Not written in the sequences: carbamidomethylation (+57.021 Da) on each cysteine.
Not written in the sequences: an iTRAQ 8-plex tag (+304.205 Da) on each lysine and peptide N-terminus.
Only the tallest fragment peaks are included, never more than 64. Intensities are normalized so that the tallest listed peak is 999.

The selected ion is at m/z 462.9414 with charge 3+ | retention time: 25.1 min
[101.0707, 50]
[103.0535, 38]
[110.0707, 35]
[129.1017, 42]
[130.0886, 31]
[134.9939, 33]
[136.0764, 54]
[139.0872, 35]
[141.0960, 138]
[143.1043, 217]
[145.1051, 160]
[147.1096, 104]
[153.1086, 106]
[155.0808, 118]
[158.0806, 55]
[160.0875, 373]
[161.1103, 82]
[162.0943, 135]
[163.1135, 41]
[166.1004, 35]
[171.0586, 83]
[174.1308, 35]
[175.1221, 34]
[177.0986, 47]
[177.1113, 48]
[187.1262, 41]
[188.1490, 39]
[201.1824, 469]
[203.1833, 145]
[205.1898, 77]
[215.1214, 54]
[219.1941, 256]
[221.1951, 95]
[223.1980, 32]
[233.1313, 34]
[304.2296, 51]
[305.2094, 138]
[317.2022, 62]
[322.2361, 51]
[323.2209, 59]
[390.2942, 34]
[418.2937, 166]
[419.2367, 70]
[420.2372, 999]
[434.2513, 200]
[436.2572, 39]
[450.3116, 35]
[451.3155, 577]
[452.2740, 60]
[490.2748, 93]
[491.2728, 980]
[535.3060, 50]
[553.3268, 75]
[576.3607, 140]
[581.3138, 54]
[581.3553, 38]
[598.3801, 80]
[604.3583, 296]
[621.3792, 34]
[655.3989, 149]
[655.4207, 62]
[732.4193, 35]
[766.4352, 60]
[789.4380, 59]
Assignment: DALQGFK (very strong)
Modified residues: only the fixed ones
Monoisotopic mass: 1385.8128 Da
Precursor mass error: -7.5 ppm
Order not shown by the fragments: none
Marked peaks: b(1) at 420.2372; b(2) at 491.2728; y(1) at 451.3155; b(3) at 604.3583; y(3) at 655.3989; a(3) at 576.3607; intact tag at 305.2094; y(2) at 598.3801; y(4)-NH3 at 766.4352; b(5) at 789.4380; Q immonium at 101.0707; y(2)-NH3 at 581.3553; b(4) at 732.4193

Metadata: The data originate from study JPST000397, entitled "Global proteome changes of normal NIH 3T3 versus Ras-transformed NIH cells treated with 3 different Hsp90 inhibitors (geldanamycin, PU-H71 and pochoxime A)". The sample was sourced from Mus musculus. Experimental condition: material: cultured fibroblast cells; time: 24 h treatment; medium: DMEM with 10% fetal bovine serum; mixed in run: normal NIH-3T3 and Ras-transformed NIH-3T3 cells treated with vehicle (DMSO), geldanamycin, PU-H71 or pochoxime A. Enzyme: trypsin. Instrument used: TripleTOF 5600.